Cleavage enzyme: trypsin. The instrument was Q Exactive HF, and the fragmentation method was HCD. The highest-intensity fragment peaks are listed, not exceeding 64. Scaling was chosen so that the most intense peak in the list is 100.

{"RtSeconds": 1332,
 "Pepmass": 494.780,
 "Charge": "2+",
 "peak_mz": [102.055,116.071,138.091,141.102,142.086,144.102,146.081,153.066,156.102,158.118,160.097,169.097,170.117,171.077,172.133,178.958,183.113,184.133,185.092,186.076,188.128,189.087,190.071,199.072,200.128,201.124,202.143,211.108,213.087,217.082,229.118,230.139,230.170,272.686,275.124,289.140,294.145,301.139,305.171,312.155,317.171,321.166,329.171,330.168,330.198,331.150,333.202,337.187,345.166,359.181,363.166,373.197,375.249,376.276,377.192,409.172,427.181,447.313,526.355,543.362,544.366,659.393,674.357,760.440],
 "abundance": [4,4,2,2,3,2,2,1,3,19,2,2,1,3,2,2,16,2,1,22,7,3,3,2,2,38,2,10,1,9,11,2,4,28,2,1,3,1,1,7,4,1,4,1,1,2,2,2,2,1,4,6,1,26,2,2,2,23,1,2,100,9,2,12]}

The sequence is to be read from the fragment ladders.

The 2+ precursor ion, m/z 494.780, has neutral mass 987.545 Da.

In the y series, reading runs from the C-terminus and begins at water plus a proton (19.018):
y1 376.276: +357.258 = K(+229.16)
y2 447.313: +71.037 = A
y3 544.366: +97.053 = P
y4 659.393: +115.027 = D
y5 760.440: +101.047 = T
Beyond the last y ion, up to the whole peptide (MH+): 228.11 = a gap that could be D + L/I, or E + V, or M + P

b series, read from the N-terminus, beginning at a proton (1.007):
b2 229.118: +228.111 = a gap that could be D + L/I, or E + V, or M + P
b3 330.168: +101.050 = T

Reading, N- to C-terminus: <gap 228.111>TDPAK(+229.16) (unresolved stretches are given as masses).

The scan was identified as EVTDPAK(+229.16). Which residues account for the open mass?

228.111: EV, 228.111 by calculation
The peptide's calculated mass is 987.544 Da.

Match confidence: 98%
Fragment annotation:
| m/z | ion |
|---|---|
| 102.055 | a1 |
| 141.102 | internal-PA-CO |
| 169.097 | internal-PA |
| 185.092 | internal-DP-CO |
| 189.087 | internal-TD-CO |
| 199.072 | internal-TD-H2O |
| 201.124 | a2 |
| 211.108 | b2-H2O |
| 213.087 | internal-DP |
| 217.082 | internal-TD |
| 229.118 | b2 |
| 230.170 | tag ion |
| 312.155 | b3-H2O |
| 330.168 | b3 |
| 330.198 | y4²⁺ |
| 376.276 | y1 |
| 427.181 | b4-H2O |
| 447.313 | y2 |
| 526.355 | y3-H2O |
| 544.366 | y3 |
| 659.393 | y4 |
| 760.440 | y5 |